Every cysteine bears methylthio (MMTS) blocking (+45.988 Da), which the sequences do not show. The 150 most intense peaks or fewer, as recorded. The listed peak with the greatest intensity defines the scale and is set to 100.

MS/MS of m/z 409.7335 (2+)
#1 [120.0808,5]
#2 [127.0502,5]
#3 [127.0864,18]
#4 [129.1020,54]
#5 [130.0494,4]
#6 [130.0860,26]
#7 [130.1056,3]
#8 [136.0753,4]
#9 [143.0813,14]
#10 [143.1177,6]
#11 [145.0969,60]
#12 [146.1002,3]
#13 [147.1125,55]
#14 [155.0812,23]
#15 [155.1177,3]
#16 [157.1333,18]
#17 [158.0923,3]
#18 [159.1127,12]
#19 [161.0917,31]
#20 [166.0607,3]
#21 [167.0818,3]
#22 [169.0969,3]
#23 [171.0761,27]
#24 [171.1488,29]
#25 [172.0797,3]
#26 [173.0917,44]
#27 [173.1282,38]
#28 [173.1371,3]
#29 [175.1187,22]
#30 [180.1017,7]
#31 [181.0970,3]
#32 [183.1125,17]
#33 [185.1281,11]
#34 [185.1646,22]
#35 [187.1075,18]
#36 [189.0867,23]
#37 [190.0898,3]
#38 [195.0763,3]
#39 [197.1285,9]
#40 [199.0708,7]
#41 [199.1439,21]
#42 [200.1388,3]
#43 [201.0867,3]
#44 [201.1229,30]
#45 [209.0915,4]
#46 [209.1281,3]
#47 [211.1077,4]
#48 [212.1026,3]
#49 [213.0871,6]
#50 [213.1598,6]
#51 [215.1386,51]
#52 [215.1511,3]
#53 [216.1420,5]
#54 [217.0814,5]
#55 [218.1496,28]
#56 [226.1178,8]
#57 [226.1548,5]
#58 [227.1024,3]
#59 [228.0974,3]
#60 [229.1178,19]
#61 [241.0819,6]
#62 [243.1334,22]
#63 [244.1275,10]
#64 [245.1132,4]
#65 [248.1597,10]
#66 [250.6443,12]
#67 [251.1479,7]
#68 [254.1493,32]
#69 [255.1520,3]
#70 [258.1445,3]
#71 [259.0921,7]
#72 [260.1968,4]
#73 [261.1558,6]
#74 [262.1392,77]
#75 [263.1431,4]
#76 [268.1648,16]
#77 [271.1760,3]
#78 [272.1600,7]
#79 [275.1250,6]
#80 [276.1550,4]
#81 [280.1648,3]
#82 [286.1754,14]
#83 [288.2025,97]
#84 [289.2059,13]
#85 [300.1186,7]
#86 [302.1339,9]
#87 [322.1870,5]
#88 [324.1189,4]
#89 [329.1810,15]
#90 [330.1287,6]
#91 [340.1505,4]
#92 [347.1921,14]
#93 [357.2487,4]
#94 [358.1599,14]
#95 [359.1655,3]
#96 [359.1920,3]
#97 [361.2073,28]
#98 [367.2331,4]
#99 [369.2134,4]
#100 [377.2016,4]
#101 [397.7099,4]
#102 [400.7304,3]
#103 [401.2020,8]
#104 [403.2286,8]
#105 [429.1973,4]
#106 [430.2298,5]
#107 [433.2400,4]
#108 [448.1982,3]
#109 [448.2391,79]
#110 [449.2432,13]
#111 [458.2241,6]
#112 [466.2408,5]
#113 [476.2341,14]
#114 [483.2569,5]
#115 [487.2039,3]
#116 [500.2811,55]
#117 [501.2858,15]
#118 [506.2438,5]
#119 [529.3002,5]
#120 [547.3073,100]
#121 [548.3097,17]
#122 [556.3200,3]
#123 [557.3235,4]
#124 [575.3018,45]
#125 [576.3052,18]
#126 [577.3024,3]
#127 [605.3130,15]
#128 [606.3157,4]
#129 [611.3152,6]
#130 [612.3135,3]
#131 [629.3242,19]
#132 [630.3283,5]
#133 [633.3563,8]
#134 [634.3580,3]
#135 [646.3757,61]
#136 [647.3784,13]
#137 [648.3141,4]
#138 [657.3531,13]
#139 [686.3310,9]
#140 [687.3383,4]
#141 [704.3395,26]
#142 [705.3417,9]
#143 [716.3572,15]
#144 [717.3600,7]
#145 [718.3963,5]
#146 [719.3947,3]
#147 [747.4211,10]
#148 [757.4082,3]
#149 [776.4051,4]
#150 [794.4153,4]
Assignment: ATVVSVDK, probability 99%
PTMs: none
Calculated mass: 817.4545 Da
Precursor error: -2.5 ppm
Share of listed intensity explained: 39%
Cleavages seen: 7 of 7
Order not fixed by the main ion series: none
Peak assignments:
  129.10 y1-H2O
  130.09 y1-NH3
  130.11 y1-H2O isotope
  145.10 a2
  146.10 a2 isotope
  147.11 y1
  155.08 b2-H2O
  173.09 b2
  244.13 y2-H2O
  245.11 y2-NH3
  254.15 b3-H2O
  255.15 b3-H2O isotope
  262.14 y2
  263.14 y2 isotope
  268.16 int. VVS-H2O
  272.16 b3
  286.18 int. VVS
  302.13 int. SVD
  361.21 y3
  400.73 precursor-H2O²⁺
  401.20 int. VSVD
  430.23 y4-H2O
  448.24 y4
  449.24 y4 isotope
  529.30 y5-H2O
  547.31 y5
  548.31 y5 isotope
  557.32 b6
  646.38 y6
  647.38 y6 isotope
  747.42 y7

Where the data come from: Sample: Marchantia polymorpha. Enzyme: trypsin. Spectra were acquired by HCD fragmentation; the instrument was Orbitrap Exploris 480.